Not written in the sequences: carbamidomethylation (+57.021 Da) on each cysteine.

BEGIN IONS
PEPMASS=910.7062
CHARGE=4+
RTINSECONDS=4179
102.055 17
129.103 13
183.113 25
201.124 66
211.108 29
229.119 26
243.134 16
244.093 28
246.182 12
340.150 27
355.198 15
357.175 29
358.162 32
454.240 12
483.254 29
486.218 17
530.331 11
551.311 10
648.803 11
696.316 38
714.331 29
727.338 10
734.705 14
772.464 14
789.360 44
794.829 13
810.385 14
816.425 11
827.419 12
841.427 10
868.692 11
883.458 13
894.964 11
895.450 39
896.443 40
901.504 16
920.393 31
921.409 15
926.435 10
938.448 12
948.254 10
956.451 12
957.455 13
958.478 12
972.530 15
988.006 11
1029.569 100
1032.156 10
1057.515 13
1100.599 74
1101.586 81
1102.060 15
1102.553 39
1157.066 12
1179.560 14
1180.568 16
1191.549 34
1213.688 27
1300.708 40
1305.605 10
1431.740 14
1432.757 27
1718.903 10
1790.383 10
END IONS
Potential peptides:
- EVELNELEPEKQPMNAASGAAMSLAGAEKN(deam)GLVKI (confidence 55%)
Measured neutral mass: 3638.796 Da
Fragment matches: 102.055 -> a1, 201.124 -> a2, 211.108 -> b2-H2O, 229.119 -> b2, 340.150 -> b3-H2O, 355.198 -> internal-PEK, 357.175 -> internal-ELN, 358.162 -> b3, 483.254 -> internal-PEKQ, 486.218 -> internal-ELNE, 696.316 -> b6-H2O, 714.331 -> b6, 734.705 -> y23(3+), 810.385 -> b7-NH3, 827.419 -> b7, 894.964 -> y19(2+), 895.450 -> y27(3+), 926.435 -> b16(2+), 938.448 -> b8-H2O, 956.451 -> b8, 957.455 -> b8 iso1, 1101.586 -> y23(2+), 1157.066 -> y24-NH3(2+)

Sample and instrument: The biological source of the sample is Homo sapiens. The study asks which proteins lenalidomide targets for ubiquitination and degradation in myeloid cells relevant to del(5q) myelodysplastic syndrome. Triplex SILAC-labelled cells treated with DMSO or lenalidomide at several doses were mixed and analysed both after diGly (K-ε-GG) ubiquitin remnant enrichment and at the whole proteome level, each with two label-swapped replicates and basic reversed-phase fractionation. MS2 fragmentation method: HCD.